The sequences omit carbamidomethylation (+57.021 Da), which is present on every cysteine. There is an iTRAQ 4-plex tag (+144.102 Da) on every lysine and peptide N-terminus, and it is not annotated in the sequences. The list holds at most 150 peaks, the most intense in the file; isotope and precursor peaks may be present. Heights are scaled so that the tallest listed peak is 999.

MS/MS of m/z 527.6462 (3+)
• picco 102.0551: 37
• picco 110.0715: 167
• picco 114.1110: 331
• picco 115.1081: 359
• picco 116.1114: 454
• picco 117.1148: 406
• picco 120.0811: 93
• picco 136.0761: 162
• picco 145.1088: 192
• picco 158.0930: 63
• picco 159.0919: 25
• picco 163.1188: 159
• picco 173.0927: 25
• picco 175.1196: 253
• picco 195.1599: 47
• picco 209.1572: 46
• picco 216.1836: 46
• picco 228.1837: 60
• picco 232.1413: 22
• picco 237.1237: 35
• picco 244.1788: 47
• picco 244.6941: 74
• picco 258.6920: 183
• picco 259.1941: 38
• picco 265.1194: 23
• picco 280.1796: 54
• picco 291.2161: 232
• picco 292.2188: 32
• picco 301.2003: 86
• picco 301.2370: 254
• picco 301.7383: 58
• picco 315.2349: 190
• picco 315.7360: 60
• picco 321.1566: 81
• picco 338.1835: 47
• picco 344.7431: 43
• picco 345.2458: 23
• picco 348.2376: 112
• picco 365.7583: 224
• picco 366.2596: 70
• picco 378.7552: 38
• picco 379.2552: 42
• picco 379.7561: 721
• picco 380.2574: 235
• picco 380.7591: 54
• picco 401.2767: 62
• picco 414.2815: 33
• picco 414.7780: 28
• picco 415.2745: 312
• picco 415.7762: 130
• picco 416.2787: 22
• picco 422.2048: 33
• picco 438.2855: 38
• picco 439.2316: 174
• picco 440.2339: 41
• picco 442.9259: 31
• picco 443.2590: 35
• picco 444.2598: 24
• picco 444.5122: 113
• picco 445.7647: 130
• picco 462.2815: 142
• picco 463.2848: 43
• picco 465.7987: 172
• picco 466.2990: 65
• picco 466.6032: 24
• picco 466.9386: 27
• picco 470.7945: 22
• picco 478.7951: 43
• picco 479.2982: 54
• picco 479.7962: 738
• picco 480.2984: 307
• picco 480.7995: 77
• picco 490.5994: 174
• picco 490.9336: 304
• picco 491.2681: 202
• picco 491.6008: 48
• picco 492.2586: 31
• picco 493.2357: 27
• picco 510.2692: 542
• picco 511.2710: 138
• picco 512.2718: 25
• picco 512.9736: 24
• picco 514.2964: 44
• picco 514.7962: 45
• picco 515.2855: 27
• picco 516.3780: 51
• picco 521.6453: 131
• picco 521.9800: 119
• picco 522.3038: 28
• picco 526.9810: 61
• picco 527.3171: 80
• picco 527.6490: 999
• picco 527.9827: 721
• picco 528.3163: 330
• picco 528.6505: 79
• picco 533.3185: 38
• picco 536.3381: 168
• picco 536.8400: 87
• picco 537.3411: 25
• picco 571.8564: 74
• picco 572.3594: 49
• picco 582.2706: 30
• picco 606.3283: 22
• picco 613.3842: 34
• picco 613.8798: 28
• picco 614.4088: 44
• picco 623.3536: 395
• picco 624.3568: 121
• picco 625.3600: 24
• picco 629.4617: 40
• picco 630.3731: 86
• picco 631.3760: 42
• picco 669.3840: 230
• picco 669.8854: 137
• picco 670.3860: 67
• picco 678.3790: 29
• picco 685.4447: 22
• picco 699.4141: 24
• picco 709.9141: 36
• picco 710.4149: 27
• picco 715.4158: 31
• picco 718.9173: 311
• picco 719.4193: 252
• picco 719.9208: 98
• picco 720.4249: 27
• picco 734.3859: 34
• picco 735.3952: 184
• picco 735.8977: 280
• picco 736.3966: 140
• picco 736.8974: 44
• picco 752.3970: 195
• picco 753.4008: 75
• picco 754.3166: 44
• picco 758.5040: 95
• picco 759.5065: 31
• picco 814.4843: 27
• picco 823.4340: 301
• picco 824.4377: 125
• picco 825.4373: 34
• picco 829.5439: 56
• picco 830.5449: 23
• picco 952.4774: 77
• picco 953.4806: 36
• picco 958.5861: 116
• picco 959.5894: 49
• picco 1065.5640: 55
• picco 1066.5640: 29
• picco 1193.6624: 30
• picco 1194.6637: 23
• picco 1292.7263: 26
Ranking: {"VKLEAEIATYR": "99%"}
Modified residues: only the fixed ones
Chemical formula: C66[13C]6H121N17[15N]2O20
Calculated mass: 1579.9177 Da
Precursor mass error: -0.6 ppm
Matched intensity: 66%
Source protein: Keratin, type I cytoskeletal 18 (KRT18, P05783)
Residues: 371-381
Species: Homo sapiens
Neutral mass: 1579.917 Da
Residues the ladder does not order: none
Interpreted peaks:
527.6490 → precursor 3+
479.7962 → b6 2+
527.9827 → precursor 3+ isotope
379.7561 → b4 2+
510.2692 → y4
116.1114 → reporter
117.1148 → reporter
623.3536 → y5
115.1081 → reporter
114.1110 → reporter
528.3163 → precursor 3+ 2nd isotope
415.2745 → b5 2+
480.2984 → b6 2+ isotope
823.4340 → y7
175.1196 → y1
380.2574 → b4 2+ isotope
669.3840 → y10 2+
752.3970 → y6
145.1088 → tag ion
315.2349 → b3 2+
258.6920 → b2 2+
439.2316 → y3
536.3381 → b7 2+
136.0761 → Imm-Y
511.2710 → y4 isotope
669.8854 → y10 2+ isotope
521.6453 → precursor-H2O 3+
415.7762 → b5 2+ isotope
824.4377 → y7 isotope
624.3568 → y5 isotope
521.9800 → precursor-H2O 3+ isotope
958.5861 → b6
758.5040 → b4
536.8400 → b7 2+ isotope
321.1566 → y2-NH3
528.6505 → precursor 3+ 3rd isotope
952.4774 → y8
480.7995 → b6 2+ 2nd isotope
753.4008 → y6 isotope
571.8564 → b8 2+
670.3860 → y10 2+ 2nd isotope
158.0930 → y1-NH3
315.7360 → b3 2+ isotope
829.5439 → b5
1065.5640 → y9
380.7591 → b4 2+ 2nd isotope
516.3780 → b2
572.3594 → b8 2+ isotope
959.5894 → b6 isotope
338.1835 → y2
244.1788 → b1
216.1836 → a1
440.2339 → y3 isotope
629.4617 → b3
259.1941 → b2 2+ isotope
102.0551 → Imm-E
953.4806 → y8 isotope
237.1237 → internal TY-CO
825.4373 → y7 2nd isotope
734.3859 → y6-H2O
422.2048 → y3-NH3
492.2586 → y4-H2O
759.5065 → b4 isotope
1066.5640 → y9 isotope
537.3411 → b7 2+ 2nd isotope
173.0927 → internal AT
512.2718 → y4 2nd isotope
625.3600 → y5 2nd isotope
830.5449 → b5 isotope
265.1194 → internal TY
606.3283 → y5-NH3
470.7945 → b6-H2O 2+
416.2787 → b5 2+ 2nd isotope

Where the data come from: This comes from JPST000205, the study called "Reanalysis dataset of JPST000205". The analysed material came from Homo sapiens. Sample conditions: strain: HCT116; material: cells; health: colorectal cancer; itraq mix: metastatic clone (116, 117) vs non-metastatic parent clone (114, 115). Protein cleavage by trypsin. The data come from LTQ Orbitrap Velos.